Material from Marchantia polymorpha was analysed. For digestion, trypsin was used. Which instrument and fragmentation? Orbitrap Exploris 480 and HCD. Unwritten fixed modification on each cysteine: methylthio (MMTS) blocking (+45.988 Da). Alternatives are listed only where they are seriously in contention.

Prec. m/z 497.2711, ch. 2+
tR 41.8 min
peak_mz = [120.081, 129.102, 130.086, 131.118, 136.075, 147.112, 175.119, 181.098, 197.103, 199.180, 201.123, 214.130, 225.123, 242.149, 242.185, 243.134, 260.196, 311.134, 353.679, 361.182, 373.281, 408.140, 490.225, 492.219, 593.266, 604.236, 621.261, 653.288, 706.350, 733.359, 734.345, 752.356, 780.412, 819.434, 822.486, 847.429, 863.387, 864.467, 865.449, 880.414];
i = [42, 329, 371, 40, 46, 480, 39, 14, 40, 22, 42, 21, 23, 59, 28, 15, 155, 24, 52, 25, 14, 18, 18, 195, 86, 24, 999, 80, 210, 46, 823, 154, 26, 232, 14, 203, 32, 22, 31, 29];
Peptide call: GRYDEIIK - 99%
Mods: none | Formula: C44H72N12O14 | Calculated mass: 992.5291 Da | Intensity explained: 85% | Bonds covered: 5 of 7 | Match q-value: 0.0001 | Order not shown by the fragments: G1-R2, Y3-D4
Annotation: 129.102 is y1-H2O, 130.086 is y1-NH3, 136.075 is imm(Y), 147.112 is y1, 197.103 is b2-NH3, 214.130 is b2, 225.123 is internal EI-H2O, 242.185 is y2-H2O, 243.134 is internal EI, 260.196 is y2, 311.134 is b5 2+, 373.281 is y3, 408.140 is internal YDE, 492.219 is b4, 593.266 is a5, 604.236 is b5-NH3, 621.261 is b5, 706.350 is a6, 734.345 is b6, 780.412 is y6, 819.434 is a7, 847.429 is b7